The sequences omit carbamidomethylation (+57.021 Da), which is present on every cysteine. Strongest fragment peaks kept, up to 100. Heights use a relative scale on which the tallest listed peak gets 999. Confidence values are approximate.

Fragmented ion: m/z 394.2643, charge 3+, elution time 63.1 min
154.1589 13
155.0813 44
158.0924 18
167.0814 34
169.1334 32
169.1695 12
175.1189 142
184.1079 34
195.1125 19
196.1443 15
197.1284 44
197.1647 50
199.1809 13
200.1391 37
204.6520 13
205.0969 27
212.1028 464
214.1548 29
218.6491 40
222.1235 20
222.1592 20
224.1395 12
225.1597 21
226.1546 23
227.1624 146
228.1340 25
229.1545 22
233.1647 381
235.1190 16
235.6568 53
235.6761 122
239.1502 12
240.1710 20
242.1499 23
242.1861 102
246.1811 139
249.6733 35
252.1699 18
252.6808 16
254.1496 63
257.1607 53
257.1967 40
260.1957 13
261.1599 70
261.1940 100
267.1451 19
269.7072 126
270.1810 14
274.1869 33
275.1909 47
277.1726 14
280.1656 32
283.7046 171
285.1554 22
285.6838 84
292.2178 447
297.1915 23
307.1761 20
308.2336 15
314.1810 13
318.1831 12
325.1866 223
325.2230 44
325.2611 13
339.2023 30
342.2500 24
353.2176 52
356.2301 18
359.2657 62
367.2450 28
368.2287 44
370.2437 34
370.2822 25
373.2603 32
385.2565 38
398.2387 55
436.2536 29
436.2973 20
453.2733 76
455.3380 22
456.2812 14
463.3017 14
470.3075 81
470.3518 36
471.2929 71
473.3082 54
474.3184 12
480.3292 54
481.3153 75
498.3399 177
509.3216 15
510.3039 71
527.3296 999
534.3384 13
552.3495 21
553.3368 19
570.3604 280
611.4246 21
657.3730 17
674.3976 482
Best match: ILAKSGLPIIR - 0.90
PTMs: none; Error: +0.6 ppm; Intensity explained: 14%; Bonds covered: 3 of 10
Marked peaks: 570.3604 b6; 498.3399 y4; 175.1189 y1; 285.6838 b6^2+; 481.3153 y4-17; 480.3292 y4-18; 249.6733 y4^2+; 552.3495 b6-18; 611.4246 y5; 553.3368 b6-17; 158.0924 y1-17; 277.1726 b6-17^2+; 204.6520 b4-18^2+; 199.1809 a2
Looks chimeric with: IFGPVVR, charge 2, m/z 394.24; its peaks: 261.1599 b2; 274.1869 y2; 318.1831 b3; 470.3075 y4; 527.3296 y5; 674.3976 y6

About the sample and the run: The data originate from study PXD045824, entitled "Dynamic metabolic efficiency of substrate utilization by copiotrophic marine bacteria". Species in the dataset: Alteromonas macleodii and Ruegeria pomeroyi DSS-3. The sample: strain: DSS-3; material: cells; medium: glucose + acetate. enzyme=trypsin. The spectra were recorded on Orbitrap Fusion.